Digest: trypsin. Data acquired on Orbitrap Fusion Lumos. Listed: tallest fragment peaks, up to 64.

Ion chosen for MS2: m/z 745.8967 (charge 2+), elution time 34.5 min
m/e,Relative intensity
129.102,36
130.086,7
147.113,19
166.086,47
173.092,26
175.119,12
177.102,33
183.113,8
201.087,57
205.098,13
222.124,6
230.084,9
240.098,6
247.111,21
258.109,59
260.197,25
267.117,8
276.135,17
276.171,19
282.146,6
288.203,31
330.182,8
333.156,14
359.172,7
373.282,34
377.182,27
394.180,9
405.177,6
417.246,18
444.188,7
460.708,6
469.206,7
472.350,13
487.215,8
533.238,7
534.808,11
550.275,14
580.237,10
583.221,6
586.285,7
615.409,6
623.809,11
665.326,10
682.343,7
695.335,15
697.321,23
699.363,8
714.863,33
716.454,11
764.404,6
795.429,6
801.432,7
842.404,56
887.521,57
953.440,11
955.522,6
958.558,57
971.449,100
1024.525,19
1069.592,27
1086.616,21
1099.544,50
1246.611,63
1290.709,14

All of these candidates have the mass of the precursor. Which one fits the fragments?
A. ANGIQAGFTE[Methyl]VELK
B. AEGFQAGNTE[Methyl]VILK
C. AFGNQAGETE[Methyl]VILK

It's B: AEGFQAGNTE[Methyl]VILK. Matched b and y ion counts: 2 for A, 14 for B and 7 for C.

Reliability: good, 90%
Fragment assignments: 129.102 y1-H2O; 130.086 y1-NH3; 147.113 y1; 173.092 a2; 201.087 b2; 240.098 b3-H2O; 258.109 b3; 260.197 y2; 333.156 int(GFQ); 373.282 y3; 377.182 a4; 405.177 b4; 472.350 y4; 533.238 b5; 534.808 y10-H2O(2+); 615.409 y5; 716.454 y6; 887.521 y8; 958.558 y9; 1069.592 y10-NH3; 1086.616 y10; 1290.709 y12